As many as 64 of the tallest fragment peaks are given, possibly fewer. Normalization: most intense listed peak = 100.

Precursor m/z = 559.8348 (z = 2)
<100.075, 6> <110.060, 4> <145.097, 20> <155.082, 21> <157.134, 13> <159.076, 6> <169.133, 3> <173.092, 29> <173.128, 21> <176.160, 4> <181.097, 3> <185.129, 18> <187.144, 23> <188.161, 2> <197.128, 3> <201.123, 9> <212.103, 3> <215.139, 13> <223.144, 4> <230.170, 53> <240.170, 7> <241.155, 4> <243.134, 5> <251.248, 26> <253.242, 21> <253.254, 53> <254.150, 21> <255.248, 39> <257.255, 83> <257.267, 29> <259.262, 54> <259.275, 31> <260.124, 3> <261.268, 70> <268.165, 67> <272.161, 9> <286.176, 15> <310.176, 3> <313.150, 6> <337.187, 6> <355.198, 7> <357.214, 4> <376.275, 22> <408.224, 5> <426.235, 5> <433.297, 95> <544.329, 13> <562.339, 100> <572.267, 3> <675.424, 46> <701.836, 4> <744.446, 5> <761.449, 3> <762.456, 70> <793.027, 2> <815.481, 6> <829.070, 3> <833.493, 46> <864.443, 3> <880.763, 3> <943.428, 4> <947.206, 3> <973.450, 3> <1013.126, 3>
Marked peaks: 145.097: a2, 155.082: b2-H2O, 157.134: int IA-CO, 159.076: int AS, 173.092: b2, 173.128: int SL-CO, 185.129: int IA, 187.144: int TI-CO, 197.128: int TI-H2O, 201.123: int SL, 215.139: int TI, 230.170: intact tag, 243.134: int LE, 254.150: int IAS-H2O, 268.165: b3-H2O, 272.161: int IAS, 286.176: b3, 357.214: b4, 376.275: y1, 426.235: b5-H2O, 433.297: y2, 544.329: y3-H2O, 562.339: y3, 675.424: y4, 744.446: y5-H2O, 762.456: y5, 815.481: y6-H2O, 833.493: y6
Peptide candidates:
  ATIASLEGK[+229.1629] 99%
PTMs: a TMT 6/10/11-plex tag on K9
Monoisotopic mass: 1117.6546 Da
Mass error: +0.4 ppm
Matched intensity: 60%
Source protein: Myosin heavy chain (MGAL_10B062845, A0A8B6EPW8)
Residues: 1339-1347
Observed mass: 1117.655 Da
Residues whose order the peaks leave open: A1-T2

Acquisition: Species: Mytilus galloprovincialis. Sample conditions: run type: fraction series; material: hemocytes; tmt mix: 5 control and 5 Vibrio splendidus infected pools; fraction: high pH fraction 3. Proteins were cut into peptides with trypsin. Source instrument: LTQ Orbitrap Elite.